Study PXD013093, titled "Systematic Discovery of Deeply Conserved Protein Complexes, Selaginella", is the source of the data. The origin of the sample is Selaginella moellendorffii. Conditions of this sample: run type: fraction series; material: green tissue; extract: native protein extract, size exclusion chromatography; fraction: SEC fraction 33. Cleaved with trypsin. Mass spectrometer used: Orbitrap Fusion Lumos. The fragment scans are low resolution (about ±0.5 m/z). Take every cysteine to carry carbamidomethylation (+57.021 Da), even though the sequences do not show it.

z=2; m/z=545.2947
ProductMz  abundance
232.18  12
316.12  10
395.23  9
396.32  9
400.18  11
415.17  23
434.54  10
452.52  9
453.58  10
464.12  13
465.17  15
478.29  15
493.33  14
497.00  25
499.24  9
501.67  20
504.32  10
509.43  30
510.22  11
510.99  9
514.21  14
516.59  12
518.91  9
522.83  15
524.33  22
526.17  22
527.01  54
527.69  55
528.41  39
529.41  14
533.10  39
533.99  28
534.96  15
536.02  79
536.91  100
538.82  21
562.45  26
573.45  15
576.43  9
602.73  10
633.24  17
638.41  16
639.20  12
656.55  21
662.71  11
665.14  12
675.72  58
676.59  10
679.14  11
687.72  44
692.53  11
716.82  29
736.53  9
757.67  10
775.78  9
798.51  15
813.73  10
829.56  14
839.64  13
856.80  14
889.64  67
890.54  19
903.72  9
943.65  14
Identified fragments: 316.12 is b3+ | 415.17 is b4+ | 434.54 is y4+ | 528.41 is b5+ | 529.41 is b5+ isotope | 536.02 is precursor-H2O++ | 562.45 is y5+ | 638.41 is b6-H2O+ | 656.55 is b6+ | 675.72 is y6+ | 676.59 is y6+ isotope | 839.64 is b8-NH3+ | 889.64 is y8+ | 890.54 is y8+ isotope | 943.65 is b9+
Peptide call: AEDVLQTVSK, 99%
Molecular formula: C46H80N12O18; Monoisotopic mass: 1088.5714 Da; Precursor mass error: +3.2 ppm; Explained intensity: 32%; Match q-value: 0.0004; Protein match: HMA domain-containing protein (SELMODRAFT_109953, D8S6P6); Protein positions: 48-57; Observed mass: 1088.575 Da; Order taken from the database: A1-E2, T7-S9